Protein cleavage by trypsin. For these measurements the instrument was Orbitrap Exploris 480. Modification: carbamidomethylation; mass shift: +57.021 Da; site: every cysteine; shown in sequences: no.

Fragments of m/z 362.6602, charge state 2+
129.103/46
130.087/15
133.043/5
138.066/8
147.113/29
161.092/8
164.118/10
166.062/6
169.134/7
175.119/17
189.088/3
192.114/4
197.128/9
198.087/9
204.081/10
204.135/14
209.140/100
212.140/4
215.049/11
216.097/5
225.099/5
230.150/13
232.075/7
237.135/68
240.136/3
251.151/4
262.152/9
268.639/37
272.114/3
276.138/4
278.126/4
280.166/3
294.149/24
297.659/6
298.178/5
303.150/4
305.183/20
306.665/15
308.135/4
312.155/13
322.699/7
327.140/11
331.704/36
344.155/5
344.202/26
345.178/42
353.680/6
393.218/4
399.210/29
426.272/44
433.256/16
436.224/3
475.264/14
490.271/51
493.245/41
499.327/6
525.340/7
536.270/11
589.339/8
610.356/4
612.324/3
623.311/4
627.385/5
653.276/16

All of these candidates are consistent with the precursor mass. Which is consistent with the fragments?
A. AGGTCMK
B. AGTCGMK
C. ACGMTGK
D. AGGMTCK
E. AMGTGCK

The answer is ACGMTGK, option C.

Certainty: confident, 99%
Peak annotations:
mz,ion
129.103,y1-H2O
130.087,y1-NH3
133.043,imm C(cam)
147.113,y1
204.081,a2
204.135,y2
232.075,b2
305.183,y3
327.140,y6++
436.224,y4
493.245,y5
653.276,y6